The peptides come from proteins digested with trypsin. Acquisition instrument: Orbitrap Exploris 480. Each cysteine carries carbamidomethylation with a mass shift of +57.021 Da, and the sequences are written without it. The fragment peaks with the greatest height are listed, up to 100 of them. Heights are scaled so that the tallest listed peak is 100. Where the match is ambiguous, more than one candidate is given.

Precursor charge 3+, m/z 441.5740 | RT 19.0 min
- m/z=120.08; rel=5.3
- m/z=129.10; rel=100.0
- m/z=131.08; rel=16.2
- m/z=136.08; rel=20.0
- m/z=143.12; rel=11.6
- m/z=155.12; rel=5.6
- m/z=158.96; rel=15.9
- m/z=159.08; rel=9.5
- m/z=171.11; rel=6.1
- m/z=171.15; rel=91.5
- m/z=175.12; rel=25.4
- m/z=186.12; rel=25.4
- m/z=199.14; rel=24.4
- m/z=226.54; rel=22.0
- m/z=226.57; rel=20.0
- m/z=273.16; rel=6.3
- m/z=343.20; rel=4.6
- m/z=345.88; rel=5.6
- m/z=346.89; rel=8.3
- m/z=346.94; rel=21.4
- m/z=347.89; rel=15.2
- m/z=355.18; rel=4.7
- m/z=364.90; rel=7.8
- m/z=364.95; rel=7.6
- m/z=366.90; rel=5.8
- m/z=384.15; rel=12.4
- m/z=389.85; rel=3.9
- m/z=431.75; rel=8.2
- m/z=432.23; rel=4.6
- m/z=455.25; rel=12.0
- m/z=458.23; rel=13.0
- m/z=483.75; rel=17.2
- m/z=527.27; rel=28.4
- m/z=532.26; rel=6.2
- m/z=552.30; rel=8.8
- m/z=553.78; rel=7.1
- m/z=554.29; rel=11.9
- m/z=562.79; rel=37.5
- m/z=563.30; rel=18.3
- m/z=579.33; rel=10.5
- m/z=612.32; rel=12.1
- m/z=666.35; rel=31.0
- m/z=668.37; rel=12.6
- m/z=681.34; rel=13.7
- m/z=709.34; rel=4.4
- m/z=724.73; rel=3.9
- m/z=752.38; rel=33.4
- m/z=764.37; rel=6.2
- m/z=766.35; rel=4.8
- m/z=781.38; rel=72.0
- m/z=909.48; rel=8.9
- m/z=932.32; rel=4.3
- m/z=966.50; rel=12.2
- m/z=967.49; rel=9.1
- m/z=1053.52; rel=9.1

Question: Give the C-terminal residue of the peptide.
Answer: Arginine (R)

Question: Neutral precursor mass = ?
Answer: 1321.700 Da. Working: subtract the proton mass 1.00728 from the m/z, then multiply by 3.

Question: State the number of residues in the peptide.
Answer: Residue count: 12.

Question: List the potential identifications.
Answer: VVASGKDSYQLR [0.99]

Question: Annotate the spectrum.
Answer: y1 at 175.12, y4 at 579.33, y5 at 666.35, y6 at 781.38, y7 at 909.48, y7^2 at 455.25, y8 at 966.50, y8^2 at 483.75, y9 at 1053.52, y9^2 at 527.27, y10^2 at 562.79, y11^2 at 612.32, b2 at 199.14, y6-NH3 at 764.37, y10-H2O^2 at 553.78, a2 at 171.15, AS-CO internal at 131.08, VA-CO internal at 143.12, AS internal at 159.08, VA internal at 171.11, GK internal at 186.12, SGK internal at 273.16, Imm-Y at 136.08

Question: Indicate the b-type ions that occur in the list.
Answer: b2.

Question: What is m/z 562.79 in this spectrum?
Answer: The ion y10^2 accounts for m/z 562.79: the last 10 residues (ASGKDSYQLR), charge 2+.